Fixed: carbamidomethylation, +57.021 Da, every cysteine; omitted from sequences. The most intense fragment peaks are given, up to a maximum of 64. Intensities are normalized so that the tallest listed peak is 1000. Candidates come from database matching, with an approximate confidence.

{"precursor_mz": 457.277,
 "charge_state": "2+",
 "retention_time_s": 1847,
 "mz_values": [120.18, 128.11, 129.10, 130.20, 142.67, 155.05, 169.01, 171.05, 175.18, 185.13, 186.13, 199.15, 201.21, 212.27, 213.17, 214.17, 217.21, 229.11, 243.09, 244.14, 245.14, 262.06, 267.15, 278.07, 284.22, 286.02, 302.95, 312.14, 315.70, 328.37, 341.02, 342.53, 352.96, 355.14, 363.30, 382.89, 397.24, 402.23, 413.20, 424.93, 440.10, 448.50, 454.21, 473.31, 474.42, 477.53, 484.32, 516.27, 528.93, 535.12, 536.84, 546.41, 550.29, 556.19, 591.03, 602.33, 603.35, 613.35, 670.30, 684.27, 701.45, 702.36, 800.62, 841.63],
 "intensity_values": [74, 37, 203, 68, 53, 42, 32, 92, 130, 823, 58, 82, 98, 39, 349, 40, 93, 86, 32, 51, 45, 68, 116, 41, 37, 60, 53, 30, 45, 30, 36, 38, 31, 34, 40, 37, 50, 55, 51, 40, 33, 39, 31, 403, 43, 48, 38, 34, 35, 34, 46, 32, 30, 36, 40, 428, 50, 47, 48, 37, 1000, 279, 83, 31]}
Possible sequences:
  IVVEAVQR (99%)
Modifications: none
Theoretical neutral mass: 912.5393 Da
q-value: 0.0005
Interpreted peaks: 175.18 y_1, 402.23 y_3, 473.31 y_4, 602.33 y_5, 701.45 y_6, 800.62 y_7, 213.17 b_2, 185.13 a_2, 284.22 a_3, 484.32 a_5, 474.42 y_4 13C, 603.35 y_5 13C, 702.36 y_6 13C

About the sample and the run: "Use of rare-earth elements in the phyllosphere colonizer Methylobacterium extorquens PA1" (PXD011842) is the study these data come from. Organism of origin: Methylorubrum extorquens PA1. Experimental condition: strain: PA1; material: bacterial cells; setting: in planta (Arabidopsis thaliana phyllosphere). enzyme=trypsin. Fragmentation: HCD; instrument: Orbitrap Fusion. MS2 resolution: low (0.5 m/z tolerance).